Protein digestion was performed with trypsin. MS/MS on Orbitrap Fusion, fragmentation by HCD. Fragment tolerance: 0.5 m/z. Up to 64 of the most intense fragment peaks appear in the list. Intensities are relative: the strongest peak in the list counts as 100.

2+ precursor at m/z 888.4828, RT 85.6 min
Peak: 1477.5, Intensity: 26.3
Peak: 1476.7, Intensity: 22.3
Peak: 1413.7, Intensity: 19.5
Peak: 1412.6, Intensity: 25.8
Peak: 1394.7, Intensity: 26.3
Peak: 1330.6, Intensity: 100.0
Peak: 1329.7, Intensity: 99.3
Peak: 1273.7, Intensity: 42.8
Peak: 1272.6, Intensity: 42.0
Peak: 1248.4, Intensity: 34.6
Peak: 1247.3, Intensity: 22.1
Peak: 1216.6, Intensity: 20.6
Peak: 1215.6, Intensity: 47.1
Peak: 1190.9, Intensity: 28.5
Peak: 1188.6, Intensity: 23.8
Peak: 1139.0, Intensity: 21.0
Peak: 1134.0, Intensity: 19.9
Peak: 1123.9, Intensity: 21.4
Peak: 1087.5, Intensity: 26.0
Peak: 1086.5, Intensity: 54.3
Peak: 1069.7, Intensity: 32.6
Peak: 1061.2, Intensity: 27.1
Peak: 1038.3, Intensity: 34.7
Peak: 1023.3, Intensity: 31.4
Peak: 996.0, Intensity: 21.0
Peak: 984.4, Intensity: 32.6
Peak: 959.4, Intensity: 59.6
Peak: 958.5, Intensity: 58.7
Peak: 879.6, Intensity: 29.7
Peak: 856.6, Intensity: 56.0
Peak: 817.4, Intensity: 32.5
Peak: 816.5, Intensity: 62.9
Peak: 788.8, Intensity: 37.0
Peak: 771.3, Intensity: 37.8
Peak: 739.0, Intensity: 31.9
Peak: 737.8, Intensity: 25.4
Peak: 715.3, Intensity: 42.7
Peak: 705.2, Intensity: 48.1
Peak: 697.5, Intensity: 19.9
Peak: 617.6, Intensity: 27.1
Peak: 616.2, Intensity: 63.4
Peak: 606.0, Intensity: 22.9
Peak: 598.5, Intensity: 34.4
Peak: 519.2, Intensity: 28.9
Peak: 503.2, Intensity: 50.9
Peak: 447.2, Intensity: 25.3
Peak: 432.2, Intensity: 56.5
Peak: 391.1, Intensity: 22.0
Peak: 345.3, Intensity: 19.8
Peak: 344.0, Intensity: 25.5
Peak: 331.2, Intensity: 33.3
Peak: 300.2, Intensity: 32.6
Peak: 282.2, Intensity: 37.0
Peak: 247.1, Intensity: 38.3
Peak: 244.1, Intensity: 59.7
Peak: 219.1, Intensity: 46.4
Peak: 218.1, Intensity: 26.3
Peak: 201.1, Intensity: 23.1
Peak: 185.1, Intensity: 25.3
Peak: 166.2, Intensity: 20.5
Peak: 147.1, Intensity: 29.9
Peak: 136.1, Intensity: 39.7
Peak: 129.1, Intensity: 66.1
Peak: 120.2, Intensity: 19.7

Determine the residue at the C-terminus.
Lysine [K].

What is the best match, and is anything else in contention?
ISVM[Oxidation]GGEQAATVLATIAK
Est. probability: 0.99

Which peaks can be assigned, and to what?
147.1 -> y1; 218.1 -> y2; 331.2 -> y3; 432.2 -> y4; 503.2 -> y5; 616.2 -> y6; 715.3 -> y7; 816.5 -> y8; 958.5 -> y10; 1086.5 -> y11; 1215.6 -> y12; 1272.6 -> y13; 1329.7 -> y14; 1476.7 -> y15; 739.0 -> y15++; 788.8 -> y16++; 201.1 -> b2; 300.2 -> b3; 447.2 -> b4; 1061.2 -> b11; 1273.7 -> b13; 129.1 -> y1-H2O; 697.5 -> y7-H2O; 282.2 -> b3-H2O; 879.6 -> prec-H2O++; 817.4 -> y8 13C; 1087.5 -> y11 13C; 1216.6 -> y12 13C; 1330.6 -> y14 13C

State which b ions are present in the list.
b2, b3, b4, b11 and b13.

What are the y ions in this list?
y1, y2, y3, y4, y5, y6, y7, y8, y10, y11, y12, y13, y14, y15 and y16.